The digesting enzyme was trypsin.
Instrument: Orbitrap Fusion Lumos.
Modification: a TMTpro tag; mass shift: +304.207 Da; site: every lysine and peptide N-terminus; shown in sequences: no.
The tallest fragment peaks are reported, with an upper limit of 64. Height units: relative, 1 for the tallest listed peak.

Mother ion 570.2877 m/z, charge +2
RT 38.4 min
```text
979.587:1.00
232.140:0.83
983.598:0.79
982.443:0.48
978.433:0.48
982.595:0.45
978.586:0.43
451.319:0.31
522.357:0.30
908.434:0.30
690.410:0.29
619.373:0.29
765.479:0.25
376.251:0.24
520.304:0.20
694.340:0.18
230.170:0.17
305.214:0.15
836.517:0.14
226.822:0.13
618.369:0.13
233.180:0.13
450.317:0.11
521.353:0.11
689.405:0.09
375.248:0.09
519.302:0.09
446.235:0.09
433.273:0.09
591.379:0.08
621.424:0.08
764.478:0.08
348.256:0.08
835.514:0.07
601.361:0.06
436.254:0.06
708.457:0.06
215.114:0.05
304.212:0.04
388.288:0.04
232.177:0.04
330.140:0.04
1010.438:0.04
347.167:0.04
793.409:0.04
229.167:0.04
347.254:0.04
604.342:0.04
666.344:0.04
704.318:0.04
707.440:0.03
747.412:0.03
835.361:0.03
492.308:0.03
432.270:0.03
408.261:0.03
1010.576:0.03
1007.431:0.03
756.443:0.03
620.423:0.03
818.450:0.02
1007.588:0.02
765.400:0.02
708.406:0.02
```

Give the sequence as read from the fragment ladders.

The neutral mass of the precursor (m/z 570.2877, 2+) is 1138.561 Da.

Stepping through the y ions from the C-terminus, beginning from water plus a proton (19.018):
y2 232.140: +213.122 = possibly G + R, or N + V (order not shown)
y3 347.167: +115.027 = D
y4 446.235: +99.068 = V
y6 704.318: +258.083 = a mass that would fit E + E
Going from the last y ion to the whole peptide (MH+): 435.25 = M with the terminal +304.21

Series: b; read from: N-terminus; start: a proton (1.007):
b1 436.254: +435.247 = M with the terminal +304.21
b3 694.340: +258.086 = a mass that would fit E + E
b4 793.409: +99.069 = V
b5 908.434: +115.025 = D
How far from the last b ion to MH+ minus water? 213.12 = possibly G + R, or N + V (order not shown)

Putting the steps together: M{258.086}VD{213.122}. This is not a full sequence.

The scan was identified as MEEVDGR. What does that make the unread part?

EE weighs 258.085, for the gap of 258.086.
GR weighs 213.123, for the gap of 213.122.
Whole peptide: calculated 1138.561 Da, measured 1138.561.

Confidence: 0.90
Peak labels: 232.140 [y2+ +GR] | 347.167 [y3+ +D] | 446.235 [y4+ +V] | 704.318 [y6+ +EE] | 436.254 [b1+ +M] | 694.340 [b3+ +EE] | 793.409 [b4+ +V] | 908.434 [b5+ +D] | 215.114 [y2-NH3+] | 330.140 [y3-NH3+] | 408.261 [a1+] | 666.344 [a3+] | 305.214 [cleaved tag]